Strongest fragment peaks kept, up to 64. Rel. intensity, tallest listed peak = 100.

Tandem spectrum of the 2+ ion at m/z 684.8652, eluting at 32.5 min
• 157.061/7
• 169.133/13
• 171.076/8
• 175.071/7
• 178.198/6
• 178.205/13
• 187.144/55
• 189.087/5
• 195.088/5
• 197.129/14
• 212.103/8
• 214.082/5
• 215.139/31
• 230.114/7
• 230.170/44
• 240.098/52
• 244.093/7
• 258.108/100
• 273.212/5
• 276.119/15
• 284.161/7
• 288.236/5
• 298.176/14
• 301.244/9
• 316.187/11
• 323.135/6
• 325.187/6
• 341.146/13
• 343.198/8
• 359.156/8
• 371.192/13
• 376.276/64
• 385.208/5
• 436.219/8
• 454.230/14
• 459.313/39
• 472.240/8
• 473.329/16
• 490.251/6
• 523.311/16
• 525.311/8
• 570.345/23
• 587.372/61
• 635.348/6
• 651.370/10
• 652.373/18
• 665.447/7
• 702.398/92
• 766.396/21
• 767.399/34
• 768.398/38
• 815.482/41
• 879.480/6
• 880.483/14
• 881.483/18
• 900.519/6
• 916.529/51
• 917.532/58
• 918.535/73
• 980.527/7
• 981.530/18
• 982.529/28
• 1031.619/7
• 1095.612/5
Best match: SSTITIDQM[Oxidation]K[TMT6plex]
Match probability: 99%
Lower-ranked matches: -
Molecular formula: C54[13C]4H102N13[15N]O21S
Calculated mass: 1367.7169 Da
Intensity explained: 52%
From protein: Programmed cell death protein 4 (Pdcd4, Q61823)
Organism: Mus musculus
Order not shown by the fragments: none
Matched peaks: b2-H2O (157.06) | b2 (175.07) | tag ion (230.17) | b3-H2O (258.11) | b3 (276.12) | internal TIT-H2O (298.18) | internal TIT (316.19) | b4-H2O (371.19) | y1 (376.28) | y2-CH4SO (459.31) | b5-H2O (472.24) | b5 (490.25) | y2 (523.31) | y3-CH4SO (587.37) | y3 (651.37) | y4-CH4SO (702.40) | y4 (766.40) | y5-CH4SO (815.48) | y5 (879.48) | y6-CH4SO (916.53) | y6-CH4SO M+1 (917.53) | y6 (980.53)

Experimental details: In terms of species, the sample is from Mus musculus. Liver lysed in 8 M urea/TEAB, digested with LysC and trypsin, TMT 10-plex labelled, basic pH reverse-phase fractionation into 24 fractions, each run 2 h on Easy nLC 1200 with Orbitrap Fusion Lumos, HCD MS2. Sample details: run type: fraction series; material: liver; genotype: Hlcs floxed; time: 24 h fasted; tmt mix: eGFP-injected control and iCre-injected Hlcs liver knockout; fraction: 10. Digested with trypsin. Spectra were acquired by HCD fragmentation; the instrument was Orbitrap Fusion Lumos.